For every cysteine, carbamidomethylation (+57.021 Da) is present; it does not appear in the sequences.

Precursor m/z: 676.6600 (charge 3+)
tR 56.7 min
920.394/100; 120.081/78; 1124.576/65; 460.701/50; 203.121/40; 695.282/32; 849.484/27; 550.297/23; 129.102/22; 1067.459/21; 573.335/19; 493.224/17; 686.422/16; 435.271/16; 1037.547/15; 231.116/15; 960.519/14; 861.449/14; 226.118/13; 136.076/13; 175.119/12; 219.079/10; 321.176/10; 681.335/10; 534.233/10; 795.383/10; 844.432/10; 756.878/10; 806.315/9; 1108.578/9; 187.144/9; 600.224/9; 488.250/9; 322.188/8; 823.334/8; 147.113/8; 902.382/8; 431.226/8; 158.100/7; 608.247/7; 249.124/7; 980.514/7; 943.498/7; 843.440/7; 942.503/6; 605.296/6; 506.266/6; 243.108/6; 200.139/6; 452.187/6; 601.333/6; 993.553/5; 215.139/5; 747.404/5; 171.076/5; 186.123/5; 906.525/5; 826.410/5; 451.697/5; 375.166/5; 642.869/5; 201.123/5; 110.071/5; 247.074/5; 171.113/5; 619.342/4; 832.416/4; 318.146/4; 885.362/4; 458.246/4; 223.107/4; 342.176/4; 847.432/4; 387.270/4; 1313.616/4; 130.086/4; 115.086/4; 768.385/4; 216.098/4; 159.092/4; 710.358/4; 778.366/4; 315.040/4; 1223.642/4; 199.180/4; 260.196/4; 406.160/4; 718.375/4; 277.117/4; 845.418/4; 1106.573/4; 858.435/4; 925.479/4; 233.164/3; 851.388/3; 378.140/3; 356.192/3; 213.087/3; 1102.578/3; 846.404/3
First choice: IGSFTIQNVFPQSDGDSSK isolated at M+1 [0.90]
Formula: C88H135N23O32; Matched intensity: 50%; Bonds covered: 13 of 18; Species: Homo sapiens; Precursor neutral mass: 2026.958 Da (M+1 peak); Residues whose order the peaks leave open: I1-G2, S3-T5, G15-D16
Fragment ions:
immonium F 120.081
y1-H2O+ 129.102
y1-NH3+ 130.086
y1+ 147.113
b2+ 171.113
internal TI-CO 187.144
internal TI 215.139
internal QS 216.098
internal PQ 226.118
internal QN 243.108
internal FT 249.124
y3+ 321.176
internal QNV 342.176
internal IQN 356.192
y9-H2O++ 451.697
y9-NH3++ 452.187
y9++ 460.701
b5-H2O+ 488.250
y5+ 493.224
b5+ 506.266
y10++ 534.233
internal PQSDGD 600.224
b6-H2O+ 601.333
y6+ 608.247
b6+ 619.342
y7+ 695.282
b7+ 747.404
y8-NH3+ 806.315
y8+ 823.334
b8-H2O+ 843.440
b8+ 861.449
y9-H2O+ 902.382
y9+ 920.394
b9-H2O+ 942.503
b9-NH3+ 943.498
b9+ 960.519
y10+ 1067.459

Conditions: The biological material was derived from Homo sapiens. Protease: trypsin. Precursor fragmentation: HCD.